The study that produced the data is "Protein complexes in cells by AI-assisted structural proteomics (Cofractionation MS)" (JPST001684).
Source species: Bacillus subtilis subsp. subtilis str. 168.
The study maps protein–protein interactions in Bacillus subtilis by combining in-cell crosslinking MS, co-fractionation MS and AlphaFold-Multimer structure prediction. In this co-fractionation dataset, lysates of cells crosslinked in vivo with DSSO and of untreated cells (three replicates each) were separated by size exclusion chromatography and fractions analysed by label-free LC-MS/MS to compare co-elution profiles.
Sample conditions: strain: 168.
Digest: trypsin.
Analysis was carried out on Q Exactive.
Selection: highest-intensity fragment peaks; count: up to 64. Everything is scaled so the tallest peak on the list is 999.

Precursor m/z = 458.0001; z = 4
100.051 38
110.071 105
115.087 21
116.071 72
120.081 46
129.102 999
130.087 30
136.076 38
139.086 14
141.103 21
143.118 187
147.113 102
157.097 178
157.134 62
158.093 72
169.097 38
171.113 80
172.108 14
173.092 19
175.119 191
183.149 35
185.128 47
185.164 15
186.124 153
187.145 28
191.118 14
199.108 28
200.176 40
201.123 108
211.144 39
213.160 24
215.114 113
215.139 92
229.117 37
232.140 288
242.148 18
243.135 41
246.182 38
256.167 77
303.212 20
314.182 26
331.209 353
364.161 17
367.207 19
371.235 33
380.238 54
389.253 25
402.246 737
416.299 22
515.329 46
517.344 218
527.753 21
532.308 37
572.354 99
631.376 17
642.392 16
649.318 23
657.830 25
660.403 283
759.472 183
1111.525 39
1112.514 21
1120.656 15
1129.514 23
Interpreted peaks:
y1	175.119
y2	232.140
y3	331.209
y4	402.246
y5	515.329
y6	572.354
b2	186.124
b13^2	657.830
y1-17	158.093
y2-17	215.114
y3-17	314.182
b2-17	169.097
b13-17^2	649.318
GLA internal	242.148
PEH internal	364.161
imm. H	110.071
Ranked matches:
* GKPEHVHTLNGSGLAVGR - probable, 90%
Mods: none; Share of listed intensity explained: 39%; Order taken from the database: G1-K2, P3-S12